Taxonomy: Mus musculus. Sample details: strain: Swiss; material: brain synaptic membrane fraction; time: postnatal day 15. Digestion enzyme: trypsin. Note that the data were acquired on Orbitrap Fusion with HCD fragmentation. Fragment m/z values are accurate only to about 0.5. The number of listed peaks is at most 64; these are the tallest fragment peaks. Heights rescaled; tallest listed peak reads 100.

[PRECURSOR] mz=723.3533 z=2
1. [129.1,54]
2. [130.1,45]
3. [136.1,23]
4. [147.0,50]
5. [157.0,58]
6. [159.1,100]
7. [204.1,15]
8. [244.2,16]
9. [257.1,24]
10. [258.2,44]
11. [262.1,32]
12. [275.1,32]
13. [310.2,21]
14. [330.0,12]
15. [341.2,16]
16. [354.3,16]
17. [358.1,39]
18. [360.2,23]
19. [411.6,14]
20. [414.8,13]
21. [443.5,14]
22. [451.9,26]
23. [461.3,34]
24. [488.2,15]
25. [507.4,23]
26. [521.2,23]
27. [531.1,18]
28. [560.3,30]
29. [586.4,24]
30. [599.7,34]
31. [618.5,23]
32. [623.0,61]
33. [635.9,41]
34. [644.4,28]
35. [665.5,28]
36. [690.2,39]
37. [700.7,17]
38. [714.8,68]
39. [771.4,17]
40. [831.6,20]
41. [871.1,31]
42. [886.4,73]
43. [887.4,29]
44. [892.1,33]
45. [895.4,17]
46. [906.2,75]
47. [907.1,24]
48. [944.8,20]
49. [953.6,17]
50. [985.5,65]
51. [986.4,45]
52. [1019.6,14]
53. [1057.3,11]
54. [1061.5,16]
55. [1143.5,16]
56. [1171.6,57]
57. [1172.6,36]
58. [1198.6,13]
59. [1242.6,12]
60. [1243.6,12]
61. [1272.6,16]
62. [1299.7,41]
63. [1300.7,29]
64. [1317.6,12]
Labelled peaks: 147.0 is y1 | 275.1 is y2 | 461.3 is y3 | 560.3 is y4 | 1061.5 is y8 | 644.4 is y10^2 | 771.4 is b7 | 886.4 is b8 | 985.5 is b9 | 1171.6 is b10 | 586.4 is b10^2 | 1299.7 is b11 | 129.1 is y1-18 | 257.1 is y2-18 | 258.2 is y2-17 | 1143.5 is a10 | 887.4 is b8 iso1 | 986.4 is b9 iso1 | 1172.6 is b10 iso1 | 1300.7 is b11 iso1
Ranking:
1. SAPERTEDVWQK - 0.99
Formula: C62H96N18O22; Error: -1.8 ppm; Intensity explained: 38%; Protein: Capping protein, Arp2/3 and myosin-I linker protein 3 (Carmil3, Q3UFQ8); Precursor neutral mass: 1444.692 Da; Residues the ladder does not order: S1-A2, P3-E4, R5-E7